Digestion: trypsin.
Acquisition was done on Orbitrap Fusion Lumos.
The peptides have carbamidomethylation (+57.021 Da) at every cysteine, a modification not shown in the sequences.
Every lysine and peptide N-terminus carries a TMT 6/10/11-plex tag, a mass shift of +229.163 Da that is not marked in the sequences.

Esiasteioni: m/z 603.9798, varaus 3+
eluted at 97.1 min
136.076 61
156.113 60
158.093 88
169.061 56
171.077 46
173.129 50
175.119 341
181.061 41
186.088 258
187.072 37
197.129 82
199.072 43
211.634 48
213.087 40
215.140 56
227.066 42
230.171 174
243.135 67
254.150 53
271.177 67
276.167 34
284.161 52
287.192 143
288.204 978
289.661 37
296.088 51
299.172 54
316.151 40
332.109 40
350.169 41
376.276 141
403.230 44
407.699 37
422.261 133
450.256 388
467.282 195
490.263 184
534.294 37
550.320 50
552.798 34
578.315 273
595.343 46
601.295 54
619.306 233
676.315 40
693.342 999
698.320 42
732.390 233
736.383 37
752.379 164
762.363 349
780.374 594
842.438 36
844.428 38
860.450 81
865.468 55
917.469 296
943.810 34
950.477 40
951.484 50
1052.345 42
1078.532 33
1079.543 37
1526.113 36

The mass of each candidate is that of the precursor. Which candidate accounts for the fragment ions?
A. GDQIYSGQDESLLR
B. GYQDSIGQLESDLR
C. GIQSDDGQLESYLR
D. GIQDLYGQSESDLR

B - GYQDSIGQLESDLR.

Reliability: confident
Fragment matches: [(136.076, "immonium Y"), (158.093, "y1-NH3"), (175.119, "y1"), (186.088, "int GQ"), (215.140, "int LE-CO"), (230.171, "tag ion"), (243.135, "int LE"), (271.177, "y2-NH3"), (287.192, "b1"), (288.204, "y2"), (299.172, "int IGQ"), (316.151, "int DSI"), (332.109, "int ESD"), (403.230, "y3"), (422.261, "a2"), (450.256, "b2"), (490.263, "y4"), (550.320, "a3"), (578.315, "b3"), (601.295, "y5-H2O"), (619.306, "y5"), (676.315, "b4-NH3"), (693.342, "b4"), (732.390, "y6"), (752.379, "a5"), (780.374, "b5"), (842.438, "y7-H2O"), (860.450, "y7"), (917.469, "y8"), (950.477, "b7"), (1078.532, "b8"), (1079.543, "b8 isotope")]